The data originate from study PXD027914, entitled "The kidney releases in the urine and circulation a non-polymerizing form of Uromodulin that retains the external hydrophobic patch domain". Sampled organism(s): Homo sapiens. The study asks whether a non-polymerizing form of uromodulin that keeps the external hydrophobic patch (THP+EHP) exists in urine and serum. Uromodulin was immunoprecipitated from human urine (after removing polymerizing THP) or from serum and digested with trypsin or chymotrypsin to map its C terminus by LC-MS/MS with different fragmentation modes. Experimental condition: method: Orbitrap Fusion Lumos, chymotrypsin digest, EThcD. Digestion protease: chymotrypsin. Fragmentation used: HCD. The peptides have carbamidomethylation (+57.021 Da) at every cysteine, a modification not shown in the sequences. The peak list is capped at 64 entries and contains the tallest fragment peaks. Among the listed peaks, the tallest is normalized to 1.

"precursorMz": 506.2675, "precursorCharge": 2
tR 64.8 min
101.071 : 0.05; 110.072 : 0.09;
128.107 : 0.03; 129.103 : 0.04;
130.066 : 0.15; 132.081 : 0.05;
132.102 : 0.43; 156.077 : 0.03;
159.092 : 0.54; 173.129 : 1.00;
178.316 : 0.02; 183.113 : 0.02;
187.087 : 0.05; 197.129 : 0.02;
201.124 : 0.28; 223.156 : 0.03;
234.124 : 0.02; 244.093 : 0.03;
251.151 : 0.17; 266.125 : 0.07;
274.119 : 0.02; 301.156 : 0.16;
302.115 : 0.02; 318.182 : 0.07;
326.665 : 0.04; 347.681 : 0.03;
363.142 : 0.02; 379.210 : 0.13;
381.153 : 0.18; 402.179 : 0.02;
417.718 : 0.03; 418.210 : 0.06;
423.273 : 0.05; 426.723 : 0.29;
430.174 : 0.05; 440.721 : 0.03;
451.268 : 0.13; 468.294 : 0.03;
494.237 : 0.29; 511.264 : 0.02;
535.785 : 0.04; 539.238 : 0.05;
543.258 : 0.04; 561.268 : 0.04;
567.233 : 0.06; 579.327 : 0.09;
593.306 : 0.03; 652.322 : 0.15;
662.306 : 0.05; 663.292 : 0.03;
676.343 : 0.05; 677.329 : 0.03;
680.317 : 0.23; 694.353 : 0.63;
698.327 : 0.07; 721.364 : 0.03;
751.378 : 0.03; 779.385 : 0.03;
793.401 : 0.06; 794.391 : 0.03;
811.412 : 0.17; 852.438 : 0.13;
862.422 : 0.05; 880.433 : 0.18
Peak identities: y1 at 132.102, y2 at 318.182, y4 at 561.268, y5 at 698.327, y6 at 811.412, b2 at 201.124, b4 at 451.268, b5 at 579.327, b6 at 694.353, b6^2 at 347.681, b7 at 880.433, b7^2 at 440.721, y4-H2O at 543.258, y5-H2O at 680.317, y6-H2O at 793.401, y6-NH3 at 794.391, b2-H2O at 183.113, b6-H2O at 676.343, b6-NH3 at 677.329, b7-H2O at 862.422, a2 at 173.129, a4 at 423.273, a7 at 852.438, int. LH-CO at 223.156, int. QD at 244.093, int. LH at 251.151, int. HQ at 266.125, int. DW-CO at 274.119, int. DW at 302.115, int. LHQ at 379.210, int. HQD at 381.153, int. QDW at 430.174, int. LHQD at 494.237, int. HQDW at 567.233, immonium Q at 101.071, immonium H at 110.072, immonium W at 159.092
Best candidate: TVLHQDWL
ID confidence: 0.99
Alternative assignments: none
Modifications: none; Share of listed intensity explained: 78%; Bond coverage: 6 of 7; Observed mass: 1010.520 Da; Order not shown by the fragments: T1-V2